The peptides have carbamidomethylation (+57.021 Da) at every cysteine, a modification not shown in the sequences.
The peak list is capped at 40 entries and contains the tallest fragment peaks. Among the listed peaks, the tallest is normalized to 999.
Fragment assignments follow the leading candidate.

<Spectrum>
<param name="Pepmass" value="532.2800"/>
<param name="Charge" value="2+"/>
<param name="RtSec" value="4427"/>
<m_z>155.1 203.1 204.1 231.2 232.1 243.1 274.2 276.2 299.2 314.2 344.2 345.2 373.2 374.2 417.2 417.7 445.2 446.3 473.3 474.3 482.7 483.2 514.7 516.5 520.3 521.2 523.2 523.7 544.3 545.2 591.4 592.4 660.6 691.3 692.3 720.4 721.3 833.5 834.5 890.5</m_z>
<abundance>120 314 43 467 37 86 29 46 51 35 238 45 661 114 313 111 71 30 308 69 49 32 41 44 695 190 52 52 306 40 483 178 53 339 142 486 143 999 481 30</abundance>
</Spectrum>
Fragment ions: 203.1 a2 | 231.2 b2 | 276.2 y2 | 344.2 b3 | 373.2 y3 | 374.2 y3 iso1 | 417.2 y7 2+ | 473.3 b4 | 474.3 b4 iso1 | 482.7 y8 2+ | 520.3 y4 | 521.2 y4 iso1 | 523.2 prec-H2O 2+ | 544.3 b5 | 545.2 b5 iso1 | 591.4 y5 | 592.4 y5 iso1 | 691.3 b6 | 692.3 b6 iso1 | 720.4 y6 | 721.3 y6 iso1 | 833.5 y7 | 834.5 y7 iso1
Peptide: VMLEAFPTR
Estimated confidence: 0.99
Modified residues: none | Calculated mass: 1062.5532 Da | Error: -7.3 ppm | Explained intensity: 89% | Bond coverage: 7 of 8 | Source protein: Calmodulin (AB1Y20_022751, A0AB34JJV4) | Protein positions: 740-748 | Protein's organism: Prymnesium parvum

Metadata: Sampled organism(s): Prymnesium parvum. Recorded for this sample: strain: 12B1; material: lyophilized cell pellet; extract: tryptic peptides (urea/SDS lysate). Protein digestion was performed with trypsin. Note that the data were acquired on Orbitrap Fusion with CID fragmentation. The fragment scans are low resolution (about ±0.5 m/z).